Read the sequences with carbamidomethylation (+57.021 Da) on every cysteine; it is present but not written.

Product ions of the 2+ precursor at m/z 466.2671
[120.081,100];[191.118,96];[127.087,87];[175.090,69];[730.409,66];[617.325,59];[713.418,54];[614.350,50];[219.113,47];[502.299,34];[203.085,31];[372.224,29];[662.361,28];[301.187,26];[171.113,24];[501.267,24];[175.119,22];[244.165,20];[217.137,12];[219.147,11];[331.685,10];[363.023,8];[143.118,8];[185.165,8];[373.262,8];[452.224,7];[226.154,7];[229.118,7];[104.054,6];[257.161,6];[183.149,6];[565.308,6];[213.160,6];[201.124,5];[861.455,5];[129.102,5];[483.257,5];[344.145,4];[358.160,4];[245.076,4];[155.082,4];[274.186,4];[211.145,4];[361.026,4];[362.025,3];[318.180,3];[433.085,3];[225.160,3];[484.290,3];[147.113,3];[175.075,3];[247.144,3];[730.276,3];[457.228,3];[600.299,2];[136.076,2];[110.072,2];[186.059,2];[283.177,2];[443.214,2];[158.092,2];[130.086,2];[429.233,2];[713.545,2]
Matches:
* AFVIEAGPK, probability 99%
Modified residues: none
Formula: C44H70N10O12
Monoisotopic mass: 930.5175 Da
Precursor mass error: +2.3 ppm
Share of listed intensity explained: 54%
Bonds covered: 7 of 8
Protein match: Calcium-transporting ATPase (CHLRE_12g505350v5, A0A2K3D2Z5)
Taxon: Chlamydomonas reinhardtii
Observed mass: 930.520 Da
Order not fixed by the main ion series: A1-F2
Peak identities:
120.081 immonium F
191.118 a2
127.087 GP-CO internal
713.418 y7
614.350 y6
219.113 b2
372.224 y4
301.187 y3
501.267 y5
244.165 y2
185.165 VI-CO internal
226.154 y2-H2O
213.160 VI internal
129.102 y1-H2O
483.257 y5-H2O
155.082 GP internal
318.180 b3
147.113 y1
247.144 FV internal
283.177 y3-H2O
130.086 y1-NH3
Probable second peptide in the scan: AMIDEVVR, charge 2, m/z 466.75; its peaks: y1 175.119, b2 203.085, y2 274.186, y4 502.299, y5 617.325, y6 730.409, y7 861.455

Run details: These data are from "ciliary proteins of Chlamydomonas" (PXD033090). Sample source (organism): Chlamydomonas reinhardtii. Sample details: strain: 21gr (CC-1690, mt+); genotype: wild type; material: cilia. Digest: trypsin. Fragmentation: HCD; instrument: Q Exactive HF.